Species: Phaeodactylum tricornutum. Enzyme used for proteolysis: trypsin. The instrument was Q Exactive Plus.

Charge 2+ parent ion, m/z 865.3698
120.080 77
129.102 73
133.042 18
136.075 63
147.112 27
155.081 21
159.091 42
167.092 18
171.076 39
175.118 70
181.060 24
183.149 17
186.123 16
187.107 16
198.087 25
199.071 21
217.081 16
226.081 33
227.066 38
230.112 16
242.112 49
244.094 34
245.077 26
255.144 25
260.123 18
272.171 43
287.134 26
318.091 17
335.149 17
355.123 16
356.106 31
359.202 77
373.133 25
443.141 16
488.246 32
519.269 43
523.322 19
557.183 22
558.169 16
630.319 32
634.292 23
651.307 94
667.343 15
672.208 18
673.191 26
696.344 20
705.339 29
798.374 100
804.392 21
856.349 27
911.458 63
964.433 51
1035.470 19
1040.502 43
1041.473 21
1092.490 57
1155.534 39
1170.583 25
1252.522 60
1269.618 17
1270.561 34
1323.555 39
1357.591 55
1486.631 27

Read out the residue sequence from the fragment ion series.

A neutral mass of 1728.725 Da follows from the precursor at m/z 865.3698 with charge 2+.

With water plus a proton (19.018) as the starting point, the y ladder from the C-terminus reads:
y1 175.118: +156.100 = R
y2 272.171: +97.053 = P
y3 359.202: +87.031 = S
y4 488.246: +129.044 = E
y5 651.307: +163.061 = Y
y6 798.374: +147.067 = F
y7 911.458: +113.084 = L/I
y8 1040.502: +129.044 = E
y9 1155.534: +115.032 = D
y10 1270.561: +115.027 = D
y11 1357.591: +87.030 = S
y12 1486.631: +129.040 = E
MH+ - last y ion: 243.10 = a gap that could be D + Q, or E + N, or G + W

b ladder (N-terminus first), start = proton (1.007):
b2 244.094: +243.087 = a gap that could be D + Q, or E + N, or G + W
b3 373.133: +129.039 = E

That gives [gap 243.087]ESDDELFYESPR; these steps do not settle the rest. Leu and Ile weigh the same, so both are written L.

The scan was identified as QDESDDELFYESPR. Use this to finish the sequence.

QD accounts for the 243.087 gap (calc. 243.086).
Whole peptide: calculated 1728.711 Da, measured 1728.725.

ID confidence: fairly confident
Assignments: 798.374 = y6; 651.307 = y5; 120.080 = immonium F; 359.202 = y3; 175.118 = y1; 136.075 = immonium Y; 911.458 = y7; 1357.591 = y11; 1040.502 = y8; 272.171 = y2; 1155.534 = y9; 227.066 = b2-17; 244.094 = b2; 1270.561 = y10; 226.081 = b2-18; 488.246 = y4; 356.106 = b3-17; 1486.631 = y12; 856.349 = parent-18^2+; 673.191 = b6-17; 245.077 = internal-DE; 255.144 = y2-17; 373.133 = b3; 557.183 = b5-18; 199.071 = internal-ES-18; 672.208 = b6-18; 318.091 = internal-SDD; 558.169 = b5-17; 355.123 = b3-18; 443.141 = b4-17; 217.081 = internal-ES